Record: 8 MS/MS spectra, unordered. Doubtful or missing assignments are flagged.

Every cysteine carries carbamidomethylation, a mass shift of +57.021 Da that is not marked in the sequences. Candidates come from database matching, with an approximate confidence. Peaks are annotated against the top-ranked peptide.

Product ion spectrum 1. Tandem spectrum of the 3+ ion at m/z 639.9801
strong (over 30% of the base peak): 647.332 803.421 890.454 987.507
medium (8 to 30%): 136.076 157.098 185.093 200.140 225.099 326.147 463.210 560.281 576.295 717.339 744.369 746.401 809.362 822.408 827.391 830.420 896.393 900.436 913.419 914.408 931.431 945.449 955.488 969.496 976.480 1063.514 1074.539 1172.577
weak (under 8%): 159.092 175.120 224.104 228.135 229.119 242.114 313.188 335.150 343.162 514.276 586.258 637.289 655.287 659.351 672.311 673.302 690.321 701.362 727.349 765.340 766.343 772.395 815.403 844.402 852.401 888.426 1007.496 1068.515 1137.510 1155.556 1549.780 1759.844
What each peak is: none
Best candidate: unknown
Neutral mass: 1916.918 Da

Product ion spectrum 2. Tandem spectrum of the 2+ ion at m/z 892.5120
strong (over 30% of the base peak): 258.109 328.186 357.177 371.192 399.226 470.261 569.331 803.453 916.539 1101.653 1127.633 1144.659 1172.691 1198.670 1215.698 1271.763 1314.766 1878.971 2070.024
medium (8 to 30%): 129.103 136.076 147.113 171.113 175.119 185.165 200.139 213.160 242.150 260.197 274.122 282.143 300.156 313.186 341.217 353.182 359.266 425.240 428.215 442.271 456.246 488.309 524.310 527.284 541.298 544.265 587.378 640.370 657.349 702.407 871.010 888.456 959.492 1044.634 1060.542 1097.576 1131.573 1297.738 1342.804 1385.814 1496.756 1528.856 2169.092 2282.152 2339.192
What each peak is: 129.103 y1-H2O; 147.113 y1; 171.113 AV internal; 185.165 a2; 213.160 b2; 242.150 AAV internal; 258.109 DAA internal; 260.197 y2; 300.156 LDA internal; 313.186 AAVA internal; 328.186 b3; 357.177 DAAV internal; 359.266 y3; 371.192 LDAA internal; 399.226 b4; 442.271 a5; 470.261 b5; 488.309 y4; 569.331 b6; 587.378 y5; 640.370 b7; 702.407 y6; 803.453 y7; 916.539 y8; 1127.633 y10-NH3; 1144.659 y10; 1198.670 y11-NH3; 1215.698 y11; 1297.738 y12-NH3; 1314.766 y12; 1385.814 y13
Best candidate: VLDAAVAGK[Carbamyl]ITDVEVLK (90%)
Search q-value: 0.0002 | Protein: Elongation factor Ts (tsf, A0A157HR45) | Protein's organism: Enterobacter cloacae | Neutral mass: 1783.009 Da | Residues the ladder does not order: V1-L2, G8-K9

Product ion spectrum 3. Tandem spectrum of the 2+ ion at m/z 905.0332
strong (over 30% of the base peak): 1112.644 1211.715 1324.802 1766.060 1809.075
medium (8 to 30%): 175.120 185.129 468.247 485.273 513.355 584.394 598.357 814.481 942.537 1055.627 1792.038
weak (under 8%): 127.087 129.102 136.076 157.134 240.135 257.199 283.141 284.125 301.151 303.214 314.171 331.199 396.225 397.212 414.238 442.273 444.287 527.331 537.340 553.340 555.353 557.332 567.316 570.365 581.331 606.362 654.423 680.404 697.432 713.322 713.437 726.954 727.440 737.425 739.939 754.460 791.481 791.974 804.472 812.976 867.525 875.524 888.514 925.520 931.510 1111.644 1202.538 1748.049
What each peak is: 157.134 a2; 175.120 y1; 185.129 b2; 283.141 EK[Carbamyl]-H2O internal; 301.151 EK[Carbamyl] internal; 303.214 y2; 314.171 b3; 396.225 LEK[Carbamyl]-H2O internal; 414.238 LEK[Carbamyl] internal; 468.247 b4-NH3; 485.273 b4; 513.355 y4; 570.365 a5; 581.331 b5-NH3; 584.394 y5; 598.357 b5; 606.362 y11 2+; 680.404 b6-NH3; 697.432 b6; 713.437 y6; 737.425 b7-NH3; 739.939 y13-NH3 2+; 804.472 y14-NH3 2+; 812.976 y14 2+; 814.481 y7; 867.525 b8; 925.520 y8-NH3; 942.537 y8; 1055.627 y9; 1112.644 y10; 1211.715 y11; 1324.802 y12; 1809.075 p
Best candidate: ALEK[Carbamyl]IVGLQTEAPLKR (90%)
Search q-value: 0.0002 | Neutral mass: 1808.052 Da | Residues the ladder does not order: A1-L2, P13-L14

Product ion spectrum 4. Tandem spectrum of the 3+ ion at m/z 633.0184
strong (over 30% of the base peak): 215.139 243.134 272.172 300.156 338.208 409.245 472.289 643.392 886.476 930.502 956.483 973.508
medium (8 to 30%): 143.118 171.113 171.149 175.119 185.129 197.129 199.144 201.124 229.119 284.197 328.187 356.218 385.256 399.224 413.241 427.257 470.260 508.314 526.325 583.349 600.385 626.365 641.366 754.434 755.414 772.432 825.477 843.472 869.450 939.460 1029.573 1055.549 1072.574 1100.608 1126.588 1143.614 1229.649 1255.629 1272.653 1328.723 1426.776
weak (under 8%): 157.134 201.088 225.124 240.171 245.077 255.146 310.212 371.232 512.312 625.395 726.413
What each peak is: 143.118 AV-CO internal; 157.134 LA-CO internal; 171.113 AV internal; 171.149 VV-CO internal; 175.119 y1; 185.129 LA internal; 199.144 VV internal; 201.088 EA internal; 201.124 SL internal; 215.139 a2; 225.124 b2-H2O; 229.119 VE internal; 243.134 b2; 255.146 y2-NH3; 272.172 y2; 284.197 LAV internal; 300.156 VEA internal; 328.187 VVE internal; 338.208 b3-H2O; 356.218 b3; 385.256 y3; 399.224 AVVE internal; 409.245 b4-H2O; 427.257 b4; 472.289 y4; 508.314 b5-H2O; 526.325 b5; 625.395 b6; 626.365 y5-NH3; 643.392 y5; 754.434 b7; 772.432 y6; 825.477 b8; 869.450 y7-NH3; 886.476 y7; 956.483 y8-NH3; 973.508 y8; 1055.549 y9-NH3; 1072.574 y9; 1126.588 y10-NH3; 1143.614 y10; 1255.629 y11-NH3; 1272.653 y11
Best candidate: EILAVVEAVSNEK[Carbamyl]SLPR (90%)
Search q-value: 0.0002 | Neutral mass: 1896.033 Da | Residues the ladder does not order: E1-I2

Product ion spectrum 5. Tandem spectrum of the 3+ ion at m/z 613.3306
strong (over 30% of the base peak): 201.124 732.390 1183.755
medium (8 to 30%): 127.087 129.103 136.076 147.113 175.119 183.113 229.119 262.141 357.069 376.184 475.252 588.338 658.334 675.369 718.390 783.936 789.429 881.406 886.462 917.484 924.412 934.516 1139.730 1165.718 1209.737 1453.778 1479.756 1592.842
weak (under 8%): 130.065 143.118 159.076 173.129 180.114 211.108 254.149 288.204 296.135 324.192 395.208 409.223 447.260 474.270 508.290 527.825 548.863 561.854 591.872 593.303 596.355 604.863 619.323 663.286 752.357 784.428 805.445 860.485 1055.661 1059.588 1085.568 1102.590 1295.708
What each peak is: 129.103 y1-H2O; 147.113 y1; 159.076 GT internal; 201.124 a2; 211.108 b2-H2O; 229.119 b2; 262.141 y2; 296.135 GTH internal; 324.192 b3-H2O; 376.184 y3; 395.208 GTHV internal; 409.223 LGTH internal; 475.252 y4; 588.338 y5; 619.323 b6-H2O; 675.369 y6; 718.390 b7-H2O; 732.390 y7; 789.429 b8-H2O; 805.445 y15 2+; 886.462 y8-NH3; 917.484 b9-H2O; 1085.568 y10-NH3; 1102.590 y10; 1479.756 y14-NH3; 1592.842 y15-NH3
Best candidate: EVLGTHVAQK[Carbamyl]GSLVNDK (90%)
Neutral mass: 1836.970 Da | Residues the ladder does not order: E1-V2, L3-V7, A8-K10

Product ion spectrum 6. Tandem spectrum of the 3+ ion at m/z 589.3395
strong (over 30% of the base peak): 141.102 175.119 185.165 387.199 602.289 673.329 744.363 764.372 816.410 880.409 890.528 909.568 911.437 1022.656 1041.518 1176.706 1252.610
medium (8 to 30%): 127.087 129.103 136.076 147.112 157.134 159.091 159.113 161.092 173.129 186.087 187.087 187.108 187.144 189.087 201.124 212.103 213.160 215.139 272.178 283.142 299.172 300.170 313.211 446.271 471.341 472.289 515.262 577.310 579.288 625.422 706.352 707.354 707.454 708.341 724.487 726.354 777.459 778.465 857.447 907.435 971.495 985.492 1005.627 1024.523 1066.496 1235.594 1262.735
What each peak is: 127.087 b2-NH3 2+; 175.119 y1; 299.172 ANL internal; 313.211 b5 2+; 387.199 y3; 515.262 y4; 602.289 y5; 625.422 b5; 673.329 y6; 707.454 b6-NH3; 724.487 b6; 726.354 y7-H2O; 744.363 y7; 857.447 y8; 909.568 b8; 971.495 y9; 1005.627 b9-NH3; 1022.656 b9; 1024.523 y10-H2O
Best candidate: RLALK[Carbamyl]VANLAASQPDR (90%)
Protein: Glycine--tRNA ligase beta subunit (glyS, A0AB37VI91) | Protein's organism: Enterobacter cloacae | Neutral mass: 1764.997 Da | Residues the ladder does not order: R1-K5, P14-D15

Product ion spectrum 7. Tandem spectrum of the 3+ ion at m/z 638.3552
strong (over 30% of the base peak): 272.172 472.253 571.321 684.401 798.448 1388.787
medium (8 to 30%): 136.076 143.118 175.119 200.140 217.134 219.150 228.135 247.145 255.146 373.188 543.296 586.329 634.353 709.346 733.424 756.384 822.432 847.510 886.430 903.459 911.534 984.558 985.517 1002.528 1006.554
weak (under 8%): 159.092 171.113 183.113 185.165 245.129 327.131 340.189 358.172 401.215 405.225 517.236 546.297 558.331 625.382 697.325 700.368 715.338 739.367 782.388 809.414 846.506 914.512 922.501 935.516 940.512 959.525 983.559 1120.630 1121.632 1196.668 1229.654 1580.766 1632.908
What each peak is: 143.118 LG-CO internal; 171.113 LG internal; 175.119 y1; 200.140 LN-CO internal; 219.150 a2; 228.135 LN internal; 247.145 b2; 255.146 y2-NH3; 272.172 y2; 358.172 GEK[Carbamyl] internal; 401.215 y3; 472.253 y4; 546.297 b5; 571.321 y5; 684.401 y6; 700.368 b6-NH3; 798.448 y7; 886.430 b8-NH3; 903.459 b8; 911.534 y8; 1002.528 b9; 1121.632 y10-H2O; 1196.668 y11; 1229.654 b11
Best candidate: FVLGEK[Carbamyl]GEVLNIVAEPR (85%); anything else (15%)
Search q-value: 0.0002 | Protein: Exoribonuclease 2 (rnb, A0A7H8UG99) | Protein's organism: Enterobacter cloacae | Neutral mass: 1912.044 Da | Residues the ladder does not order: F1-V2, L3-E5, G7-E8

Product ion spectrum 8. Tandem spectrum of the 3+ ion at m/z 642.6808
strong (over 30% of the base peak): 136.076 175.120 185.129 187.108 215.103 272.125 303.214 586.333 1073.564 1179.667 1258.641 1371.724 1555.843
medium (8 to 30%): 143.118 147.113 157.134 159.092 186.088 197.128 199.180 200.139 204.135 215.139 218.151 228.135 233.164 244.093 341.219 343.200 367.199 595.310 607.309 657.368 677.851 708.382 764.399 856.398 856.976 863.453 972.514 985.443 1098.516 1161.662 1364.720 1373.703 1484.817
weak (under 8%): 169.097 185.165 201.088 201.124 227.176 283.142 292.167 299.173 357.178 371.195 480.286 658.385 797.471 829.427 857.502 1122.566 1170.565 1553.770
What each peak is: 157.134 AI-CO internal; 169.097 AP internal; 175.120 y1; 185.129 AI internal; 186.088 GQ internal; 187.108 a2; 199.180 II-CO internal; 201.124 SL internal; 215.103 b2; 227.176 II internal; 228.135 GVA internal; 272.125 b3; 299.173 IGQ internal; 303.214 y2; 341.219 GVAI internal; 343.200 a4; 371.195 b4; 586.333 y5; 657.368 y6; 677.851 y13-NH3 2+; 972.514 y9; 1073.564 y10; 1258.641 y12; 1371.724 y13; 1484.817 y14; 1555.843 y15
Best candidate: DVGVAIIGQTS[Formyl]SLAPADKR (65%); DVGVAIIGQTSS[Formyl]LAPADKR (20%); anything else (15%)
Neutral mass: 1925.021 Da

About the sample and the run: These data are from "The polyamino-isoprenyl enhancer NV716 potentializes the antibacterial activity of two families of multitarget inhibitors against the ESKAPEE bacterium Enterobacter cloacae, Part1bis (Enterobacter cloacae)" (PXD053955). The sample originates from Enterobacter cloacae. Digestion: trypsin. Mass spectrometer: Q Exactive Plus. Multiply charged fragments may be listed at their singly charged m/z, since the data were charge-deconvoluted.